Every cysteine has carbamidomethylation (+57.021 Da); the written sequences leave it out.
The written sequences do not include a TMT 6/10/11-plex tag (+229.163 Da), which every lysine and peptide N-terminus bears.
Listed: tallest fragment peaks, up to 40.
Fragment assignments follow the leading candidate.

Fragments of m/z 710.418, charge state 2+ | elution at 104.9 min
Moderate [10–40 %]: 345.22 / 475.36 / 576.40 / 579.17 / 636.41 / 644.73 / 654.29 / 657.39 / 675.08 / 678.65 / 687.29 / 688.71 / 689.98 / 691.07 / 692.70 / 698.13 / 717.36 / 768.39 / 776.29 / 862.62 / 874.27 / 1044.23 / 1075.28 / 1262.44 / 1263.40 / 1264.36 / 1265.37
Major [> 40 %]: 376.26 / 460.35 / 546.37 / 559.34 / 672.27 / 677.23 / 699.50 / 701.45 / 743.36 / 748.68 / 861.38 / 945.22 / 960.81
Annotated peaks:
y1 +K: 376.26
y2 +V: 475.36
y3 +A: 546.37
y4 +M: 677.23
y5 +A: 748.68
y6 +L: 861.38
y7 +V: 960.81
b1 +D: 345.22
b2 +D: 460.35
b3 +V: 559.34
b4 +L: 672.27
b5 +A: 743.36
b6 +M: 874.27
b7 +A: 945.22
b4-18: 654.29
precursor-18(2+): 701.45
Leading candidate: DDVLAMAVK - very strong, 99%
PTMs: only the fixed ones; Elemental formula: C57[13C]8H112N12[15N]2O18S; Theoretical neutral mass: 1418.8209 Da; Share of listed intensity explained: 60%; Protein: Zinc finger MYM-type protein 3 (ZMYM3, Q14202); Residues: 976-984; Protein's organism: Homo sapiens; Measured neutral mass: 1418.821 Da; Order not fixed by the main ion series: none

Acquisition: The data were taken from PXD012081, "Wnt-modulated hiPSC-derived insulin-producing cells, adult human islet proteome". Source species: Homo sapiens. Conditions of this sample: run type: fraction series; material: hiPSC-derived pancreatic endocrine cells and adult pancreatic islets (mixed in TMT pool); extract: basic pH reversed-phase peptide fraction. The digesting enzyme was trypsin. Instrument: Orbitrap Fusion (fragmentation by CID). Fragment masses are of low resolution, good to about 0.5 m/z.